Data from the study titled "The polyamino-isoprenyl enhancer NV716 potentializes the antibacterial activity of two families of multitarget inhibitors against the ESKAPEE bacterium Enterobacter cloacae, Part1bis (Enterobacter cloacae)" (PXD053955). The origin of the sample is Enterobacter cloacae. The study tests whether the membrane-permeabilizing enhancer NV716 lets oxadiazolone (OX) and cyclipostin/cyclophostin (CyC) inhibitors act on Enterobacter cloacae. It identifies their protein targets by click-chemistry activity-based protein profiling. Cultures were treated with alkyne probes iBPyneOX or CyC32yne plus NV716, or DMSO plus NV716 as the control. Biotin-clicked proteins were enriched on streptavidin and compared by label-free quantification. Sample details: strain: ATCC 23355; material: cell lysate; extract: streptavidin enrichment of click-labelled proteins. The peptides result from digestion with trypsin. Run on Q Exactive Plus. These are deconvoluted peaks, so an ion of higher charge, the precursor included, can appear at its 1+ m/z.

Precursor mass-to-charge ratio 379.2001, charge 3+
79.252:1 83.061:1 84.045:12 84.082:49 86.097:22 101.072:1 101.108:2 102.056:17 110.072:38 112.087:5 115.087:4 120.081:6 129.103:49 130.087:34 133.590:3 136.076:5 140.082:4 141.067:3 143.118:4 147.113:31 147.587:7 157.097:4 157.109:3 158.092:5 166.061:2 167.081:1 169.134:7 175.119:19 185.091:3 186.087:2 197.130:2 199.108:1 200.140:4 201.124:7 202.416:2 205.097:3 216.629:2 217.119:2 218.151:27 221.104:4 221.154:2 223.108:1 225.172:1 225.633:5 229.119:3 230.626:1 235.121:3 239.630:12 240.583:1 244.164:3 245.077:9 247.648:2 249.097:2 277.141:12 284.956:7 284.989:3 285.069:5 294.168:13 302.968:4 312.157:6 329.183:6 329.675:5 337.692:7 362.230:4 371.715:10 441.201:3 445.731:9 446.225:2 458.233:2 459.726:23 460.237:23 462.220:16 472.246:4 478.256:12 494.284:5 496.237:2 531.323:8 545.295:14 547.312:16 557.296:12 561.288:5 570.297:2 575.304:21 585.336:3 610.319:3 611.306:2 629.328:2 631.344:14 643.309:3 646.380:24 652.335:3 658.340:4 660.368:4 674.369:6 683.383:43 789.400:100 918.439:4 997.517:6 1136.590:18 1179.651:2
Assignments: 84.045 [immonium E-H2O]; 84.082 [immonium K-NH3]; 101.108 [immonium K]; 102.056 [immonium E]; 110.072 [immonium H]; 112.087 [immonium R-NH3]; 129.103 [y(1)-H2O+]; 130.087 [y(1)-NH3+]; 147.113 [y(1)+]; 147.587 [b(2)++]; 157.097 [int PS-CO]; 167.081 [int PS-H2O]; 169.134 [int PV-CO]; 185.091 [int PS]; 197.130 [int PV]; 200.140 [y(2)-H2O+]; 201.124 [y(2)-NH3+]; 218.151 [y(2)+]; 230.626 [b(4)-H2O++]; 239.630 [b(4)++]; 245.077 [int DE]; 277.141 [b(2)-NH3+]; 294.168 [b(2)+]; 312.157 [int PVD]; 329.183 [y(3)-H2O+]; 329.675 [y(6)++]; 337.692 [b(6)++]; 441.201 [int PVDE]; 459.726 [b(8)++]; 460.237 [b(4)-H2O+]; 462.220 [y(4)+]; 478.256 [b(4)+]; 496.237 [int PSPVD]; 547.312 [a(5)+]; 557.296 [b(5)-H2O+]; 561.288 [y(5)+]; 575.304 [b(5)+]; 646.380 [a(6)+]; 658.340 [y(6)+]; 674.369 [b(6)+]; 789.400 [b(7)+]; 918.439 [b(8)+]
Assignment: HRPSPVDEAK
Reliability: 99%
Modifications: none
Theoretical neutral mass: 1134.5782 Da
Error: +0.3 ppm
Share of listed intensity explained: 68%
Cleavages seen: 7 of 9
Observed mass: 1134.578 Da